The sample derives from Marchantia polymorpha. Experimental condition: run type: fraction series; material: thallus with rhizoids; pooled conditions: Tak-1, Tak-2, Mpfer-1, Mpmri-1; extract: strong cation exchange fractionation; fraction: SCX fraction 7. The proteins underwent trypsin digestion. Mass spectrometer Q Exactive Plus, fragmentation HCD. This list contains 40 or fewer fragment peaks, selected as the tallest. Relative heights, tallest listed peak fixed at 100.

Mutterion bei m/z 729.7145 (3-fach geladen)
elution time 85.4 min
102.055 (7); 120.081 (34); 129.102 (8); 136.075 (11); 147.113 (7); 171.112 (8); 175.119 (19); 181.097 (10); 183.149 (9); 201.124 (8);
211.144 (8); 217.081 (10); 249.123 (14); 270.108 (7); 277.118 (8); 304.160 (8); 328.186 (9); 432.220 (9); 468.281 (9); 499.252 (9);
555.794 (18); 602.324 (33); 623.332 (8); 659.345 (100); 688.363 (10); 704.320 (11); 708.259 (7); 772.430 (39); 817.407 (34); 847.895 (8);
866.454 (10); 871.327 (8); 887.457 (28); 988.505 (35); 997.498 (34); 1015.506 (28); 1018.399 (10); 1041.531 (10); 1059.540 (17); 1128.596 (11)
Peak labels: 175.119 -> y_1 | 304.160 -> y_2 | 432.220 -> y_3 | 602.324 -> y_5 | 659.345 -> y_6 | 772.430 -> y_7 | 887.457 -> y_8 | 988.505 -> y_9 | 1059.540 -> y_10 | 211.144 -> b_2 | 468.281 -> b_5 | 688.363 -> b_7 | 817.407 -> b_8 | 1015.506 -> b_10 | 1128.596 -> b_11 | 1041.531 -> y_10-H2O | 997.498 -> b_10-H2O | 183.149 -> a_2 | 171.112 -> int. AV | 217.081 -> int. TD | 102.055 -> imm. E | 136.075 -> imm. Y
Proposed peptide: IPSAVGYQ[+0.9840]PTLATDLGGLQER
Match confidence: 98%
Chemical formula: C96H155N25O33
Monoisotopic mass: 2186.1219 Da
Mass error: -0.1 ppm
Intensity explained: 71%
Backbone bonds with an ion: 14 of 20
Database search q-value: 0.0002
Measured neutral mass: 2186.122 Da
Residues whose order the peaks leave open: I1-P2, S3-V5, G6-Y7, P9-T10, G17-L18